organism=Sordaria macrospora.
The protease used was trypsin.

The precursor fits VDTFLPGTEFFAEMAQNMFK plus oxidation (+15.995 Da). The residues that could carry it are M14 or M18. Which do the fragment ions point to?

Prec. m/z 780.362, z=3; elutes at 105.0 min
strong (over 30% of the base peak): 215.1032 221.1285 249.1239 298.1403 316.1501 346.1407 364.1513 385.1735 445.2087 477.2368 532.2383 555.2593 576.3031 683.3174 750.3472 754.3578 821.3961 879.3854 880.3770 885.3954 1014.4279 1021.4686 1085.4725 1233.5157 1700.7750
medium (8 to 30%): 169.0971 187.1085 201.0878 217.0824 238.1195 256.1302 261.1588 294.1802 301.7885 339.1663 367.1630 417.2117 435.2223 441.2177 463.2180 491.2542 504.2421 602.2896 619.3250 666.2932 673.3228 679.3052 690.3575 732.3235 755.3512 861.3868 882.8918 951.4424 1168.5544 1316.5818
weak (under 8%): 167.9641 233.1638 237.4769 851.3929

VDTFLPGTEFFAEMAQNM[Oxidation]FK, with M18 as the site. On the basis of y4 at 555.2593, y5 at 683.3174 and y6 at 754.3578, the site that fits is M18, not M14.

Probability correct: 0.99
Fragment matches:
  294.1802 y2
  441.2177 y3
  555.2593 y4
  683.3174 y5
  754.3578 y6
  885.3954 y7
  1014.4279 y8
  1085.4725 y9
  215.1032 b2
  316.1501 b3
  463.2180 b4
  576.3031 b5
  666.2932 y5-NH3
  690.3575 y6-CH4SO
  821.3961 y7-CH4SO
  298.1403 b3-H2O
  445.2087 b4-H2O
  187.1085 a2
  435.2223 a4
  201.0878 internal AE
  217.0824 internal DT
  221.1285 internal TF-CO
  233.1638 internal FL-CO
  238.1195 internal PGT-H2O
  249.1239 internal TF
  256.1302 internal PGT
  261.1588 internal FL
  346.1407 internal DTF-H2O
  364.1513 internal DTF
  385.1735 internal PGTE
  477.2368 internal DTFL
  532.2383 internal PGTEF
  679.3052 internal PGTEFF